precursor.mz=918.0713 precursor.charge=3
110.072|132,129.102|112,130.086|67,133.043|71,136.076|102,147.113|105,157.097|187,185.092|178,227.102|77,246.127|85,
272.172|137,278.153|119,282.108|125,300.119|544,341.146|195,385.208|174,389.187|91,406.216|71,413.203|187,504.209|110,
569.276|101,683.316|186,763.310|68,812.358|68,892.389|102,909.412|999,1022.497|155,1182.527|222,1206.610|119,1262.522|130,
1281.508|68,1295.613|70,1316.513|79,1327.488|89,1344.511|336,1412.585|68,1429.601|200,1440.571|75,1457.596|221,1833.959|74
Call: PSDLMNM(+15.99)QHC(+57.02)NLLC(+57.02)LPENYQMK, 0.70; alternatively PSDLM(+15.99)NMQHC(+57.02)NLLC(+57.02)LPENYQMK, 0.30
Same sequence; the site is what is uncertain.
Observed mass: 2751.192 Da
Peaks accounted for under the best match:
| m/z | ion |
|---|---|
| 110.072 | imm. H |
| 129.102 | y1-H2O+ |
| 130.086 | y1-NH3+ |
| 133.043 | imm. C(cam) |
| 136.076 | imm. Y |
| 147.113 | y1+ |
| 157.097 | a2+ |
| 185.092 | b2+ |
| 227.102 | int(PE) |
| 278.153 | y2+ |
| 282.108 | b3-H2O+ |
| 300.119 | b3+ |
| 341.146 | int(PEN) |
| 385.208 | a4+ |
| 389.187 | y3-NH3+ |
| 406.216 | y3+ |
| 413.203 | b4+ |
| 504.209 | int(PENY) |
| 569.276 | y4+ |
| 683.316 | y5+ |
| 763.310 | int(PENYQM) |
| 812.358 | y6+ |
| 892.389 | y7-NH3+ |
| 909.412 | y7+ |
| 1022.497 | y8+ |
| 1182.527 | y9+ |
| 1295.613 | y10+ |
| 1316.513 | a11+ |
| 1327.488 | b11-NH3+ |
| 1344.511 | b11+ |
| 1429.601 | a12+ |
| 1440.571 | b12-NH3+ |
| 1457.596 | b12+ |

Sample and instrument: Species listed for the study: Spodoptera frugiperda and Trichoplusia ni. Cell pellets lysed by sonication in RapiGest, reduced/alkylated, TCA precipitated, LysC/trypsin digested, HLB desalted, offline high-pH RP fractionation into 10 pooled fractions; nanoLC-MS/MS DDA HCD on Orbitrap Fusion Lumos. Experimental condition: strain: Sf21; material: cells; extract: tryptic peptides, high pH reversed-phase prefractionated; method: MaxQuant Andromeda peak list, HCD FTMS. The digestion used trypsin. The peak lists were processed by MaxQuant, which moves fragments of known charge to their 1+ m/z.